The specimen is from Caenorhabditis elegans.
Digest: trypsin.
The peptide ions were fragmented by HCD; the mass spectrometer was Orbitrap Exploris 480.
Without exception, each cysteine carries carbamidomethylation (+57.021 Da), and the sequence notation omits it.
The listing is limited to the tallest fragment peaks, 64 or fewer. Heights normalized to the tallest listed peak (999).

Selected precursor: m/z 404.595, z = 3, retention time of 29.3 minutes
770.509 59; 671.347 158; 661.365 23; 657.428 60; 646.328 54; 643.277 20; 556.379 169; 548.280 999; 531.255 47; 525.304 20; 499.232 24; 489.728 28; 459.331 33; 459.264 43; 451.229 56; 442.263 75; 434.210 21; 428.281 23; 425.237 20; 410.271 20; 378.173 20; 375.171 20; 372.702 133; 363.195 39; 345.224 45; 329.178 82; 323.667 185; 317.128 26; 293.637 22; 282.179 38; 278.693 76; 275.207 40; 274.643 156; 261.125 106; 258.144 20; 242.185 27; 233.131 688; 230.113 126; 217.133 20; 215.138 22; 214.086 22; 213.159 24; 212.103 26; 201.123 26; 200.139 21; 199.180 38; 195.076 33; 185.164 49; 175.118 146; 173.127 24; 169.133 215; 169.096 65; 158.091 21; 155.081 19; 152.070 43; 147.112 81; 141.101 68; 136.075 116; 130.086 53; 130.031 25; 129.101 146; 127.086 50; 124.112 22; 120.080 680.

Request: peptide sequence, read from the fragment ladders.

Converting the precursor at m/z 404.595 (3+) to neutral mass gives 1210.763 Da.

y series, read from the C-terminus, starting from water plus a proton (19.018):
y1 147.112: +128.094 = K
y2 275.207: +128.095 = K
y4 459.331: +184.124 = perhaps A + L/I (order unknown)
y5 556.379: +97.048 = P
y6 657.428: +101.049 = T
y7 770.509: +113.081 = L/I
Subtract the last y ion from the whole peptide (MH+): 441.26 = a stretch of undetermined residues

For the b series, read from the N-terminus and start from a proton (1.007):
b2 230.113: +229.106 = perhaps Q + T (order unknown)
b3 329.178: +99.065 = V
b4 442.263: +113.085 = L/I

These singly charged ions give only part of the sequence: [229.106 Da]VLLTP[184.124 Da]KK. Leu and Ile weigh the same, so both are written L.

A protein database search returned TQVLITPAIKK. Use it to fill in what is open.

- TQ: calculated 229.106, observed 229.106
- AI: calculated 184.121, observed 184.124
Peptide mass: 1210.765 Da (calculated).

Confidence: confident
Annotated peaks:
147.112: y1
275.207: y2
459.331: y4
556.379: y5
278.693: y5(2+)
657.428: y6
770.509: y7
230.113: b2
329.178: b3
442.263: b4
129.101: y1-18
130.086: y1-17
212.103: b2-18
425.237: b4-17